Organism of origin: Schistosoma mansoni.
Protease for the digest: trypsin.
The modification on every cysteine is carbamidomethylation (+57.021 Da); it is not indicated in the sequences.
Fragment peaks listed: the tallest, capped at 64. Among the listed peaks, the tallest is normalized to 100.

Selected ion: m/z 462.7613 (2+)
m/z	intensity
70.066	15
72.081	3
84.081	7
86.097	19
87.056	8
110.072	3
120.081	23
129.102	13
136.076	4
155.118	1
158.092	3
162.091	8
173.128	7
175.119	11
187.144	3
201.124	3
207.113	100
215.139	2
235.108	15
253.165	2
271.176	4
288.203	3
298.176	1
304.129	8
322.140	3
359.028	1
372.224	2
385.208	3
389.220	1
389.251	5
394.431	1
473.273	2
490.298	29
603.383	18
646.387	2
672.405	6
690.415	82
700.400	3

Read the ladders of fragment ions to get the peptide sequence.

Charge 2+ and m/z 462.7613 put the neutral mass of the precursor at 923.508 Da.

The y series goes from the C-terminus, and its starting value is water plus a proton (19.018):
y1 175.119: +156.101 = R
y2 288.203: +113.084 = L/I
y3 389.251: +101.048 = T
y4 490.298: +101.047 = T
y5 603.383: +113.085 = L/I
y6 690.415: +87.032 = S
From: last y ion; to: whole peptide (MH+); difference: 234.10 = a gap that fits A + Y, or F + S, or H + P (order open)

b series, N-terminal residue first, counted from a proton (1.007):
b2 235.108: +234.101 = a gap that fits A + Y, or F + S, or H + P (order open)
b3 322.140: +87.032 = S

So far the sequence reads {234.101}SLTTLR, with masses in place of the unread parts. Read L as L or I.

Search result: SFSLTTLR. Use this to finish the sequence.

234.101 = SF (calculated 234.100)
The whole peptide comes to 923.508 Da, against 923.508 measured.

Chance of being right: 99%
Fragment ions: 86.097 -> imm(L/I), 120.081 -> imm(F), 158.092 -> y1-NH3, 173.128 -> int SL-CO, 175.119 -> y1, 187.144 -> int LT-CO, 201.124 -> int SL, 207.113 -> a2, 215.139 -> int LT, 235.108 -> b2, 271.176 -> y2-NH3, 288.203 -> y2, 304.129 -> b3-H2O, 322.140 -> b3, 372.224 -> y3-NH3, 389.251 -> y3, 473.273 -> y4-NH3, 490.298 -> y4, 603.383 -> y5, 672.405 -> y6-H2O, 690.415 -> y6